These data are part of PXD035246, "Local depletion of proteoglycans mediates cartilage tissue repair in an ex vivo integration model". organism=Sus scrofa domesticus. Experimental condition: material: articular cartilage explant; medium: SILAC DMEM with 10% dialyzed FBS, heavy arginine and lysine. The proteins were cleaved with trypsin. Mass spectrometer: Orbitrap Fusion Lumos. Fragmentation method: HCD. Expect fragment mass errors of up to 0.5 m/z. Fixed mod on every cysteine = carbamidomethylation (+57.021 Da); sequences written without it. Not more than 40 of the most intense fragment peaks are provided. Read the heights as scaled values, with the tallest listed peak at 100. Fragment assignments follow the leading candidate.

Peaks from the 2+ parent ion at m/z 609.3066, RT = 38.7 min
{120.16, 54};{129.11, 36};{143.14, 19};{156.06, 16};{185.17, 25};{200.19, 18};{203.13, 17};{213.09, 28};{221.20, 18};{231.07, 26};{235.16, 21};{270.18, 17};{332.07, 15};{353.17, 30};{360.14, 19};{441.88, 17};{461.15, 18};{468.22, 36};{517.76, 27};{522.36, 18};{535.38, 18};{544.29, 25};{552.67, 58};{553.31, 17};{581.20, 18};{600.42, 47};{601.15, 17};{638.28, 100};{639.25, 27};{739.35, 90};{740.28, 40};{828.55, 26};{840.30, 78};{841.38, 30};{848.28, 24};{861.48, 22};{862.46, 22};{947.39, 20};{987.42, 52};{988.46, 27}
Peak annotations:
185.17 y1 +R[Label:13C(6)15N(4)]
353.17 y3 +AP
468.22 y4 +D
581.20 y5 +L
638.28 y6 +G
739.35 y7 +T
840.30 y8 +T
987.42 y9 +F
231.07 b2 +ET
213.09 b2-H2O
360.14 b3-H2O
461.15 b4-H2O
203.13 a2
600.42 precursor-H2O++
120.16 immonium F
639.25 y6 isotope
740.28 y7 isotope
841.38 y8 isotope
988.46 y9 isotope
Leading candidate: ETFTTGLDAPR[Label:13C(6)15N(4)]
Reliability: 99%
Modifications: a heavy SILAC label on R11 | Theoretical neutral mass: 1216.5963 Da | Explained intensity: 62% | Order taken from the database: E1-T2, A9-P10